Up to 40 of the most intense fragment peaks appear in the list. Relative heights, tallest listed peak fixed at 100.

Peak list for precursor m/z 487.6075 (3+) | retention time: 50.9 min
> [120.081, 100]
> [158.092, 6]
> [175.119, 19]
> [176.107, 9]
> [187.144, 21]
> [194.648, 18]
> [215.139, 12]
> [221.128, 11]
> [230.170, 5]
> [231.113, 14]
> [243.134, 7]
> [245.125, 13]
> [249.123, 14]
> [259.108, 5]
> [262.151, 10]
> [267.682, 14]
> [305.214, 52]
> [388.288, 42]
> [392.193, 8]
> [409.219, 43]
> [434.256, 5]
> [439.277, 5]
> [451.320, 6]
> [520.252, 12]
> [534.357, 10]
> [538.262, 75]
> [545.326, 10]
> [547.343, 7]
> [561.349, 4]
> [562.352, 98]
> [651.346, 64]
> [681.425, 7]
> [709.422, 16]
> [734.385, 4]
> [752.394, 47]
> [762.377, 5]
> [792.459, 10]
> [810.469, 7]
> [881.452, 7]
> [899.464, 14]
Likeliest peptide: K(tmtpro)EFTLEFSR (moderate); or (tmtpro)-KEFTLEFSR (very low)
Localization is not certain.
Neutral mass: 1459.801 Da
Assignments (best match): 120.08 = F immonium; 562.35 = b2; 538.26 = y4; 651.35 = y5; 305.21 = cleaved tag; 752.39 = y6; 409.22 = y3; 187.14 = internal TL-CO; 175.12 = y1; 709.42 = b3; 231.11 = internal FT-H2O; 249.12 = internal FT; 899.46 = y7; 245.13 = y2-NH3; 215.14 = internal TL; 520.25 = y4-H2O; 221.13 = internal FT-CO; 792.46 = b4-H2O; 262.15 = y2; 534.36 = a2; 545.33 = b2-NH3; 392.19 = y3-NH3; 810.47 = b4; 243.13 = internal LE; 681.43 = a3; 881.45 = y7-H2O; 158.09 = y1-NH3; 734.39 = y6-H2O

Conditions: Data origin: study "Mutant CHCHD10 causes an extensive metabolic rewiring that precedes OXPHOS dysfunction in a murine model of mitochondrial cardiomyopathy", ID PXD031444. The biological source of the sample is Mus musculus. Conditions of this sample: material: heart. Protease: trypsin. The instrument was Orbitrap Fusion Lumos, and the fragmentation method was HCD.